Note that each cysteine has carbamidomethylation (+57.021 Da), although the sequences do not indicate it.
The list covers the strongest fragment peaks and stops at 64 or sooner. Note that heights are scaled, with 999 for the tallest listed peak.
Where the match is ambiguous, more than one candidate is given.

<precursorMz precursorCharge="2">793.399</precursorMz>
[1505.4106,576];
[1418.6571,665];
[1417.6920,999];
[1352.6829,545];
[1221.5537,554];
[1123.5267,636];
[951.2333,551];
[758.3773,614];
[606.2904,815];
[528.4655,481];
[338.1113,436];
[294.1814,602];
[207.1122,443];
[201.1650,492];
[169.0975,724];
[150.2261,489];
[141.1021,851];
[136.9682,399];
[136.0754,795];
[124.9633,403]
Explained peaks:
606.2904  y6
1221.5537  y12
1417.6920  y14 +PV
169.0975  b2 +AP
141.1021  a2
294.1814  internal PPV
Interpretation: APPVVVDNTSPGSSMK - possible
Observed mass: 1584.783 Da

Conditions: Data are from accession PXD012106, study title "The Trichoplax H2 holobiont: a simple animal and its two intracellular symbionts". Species sampled: Trichoplax sp. H2. Metaproteomics of whole Trichoplax H2 animals hosting two intracellular bacterial symbionts. Pooled samples of 10 or 30 individuals were analysed to characterise symbiont physiology. No experimental contrast between conditions is designed. Experimental condition: material: whole animals. The digest was prepared with trypsin. Setup: Q Exactive, HCD.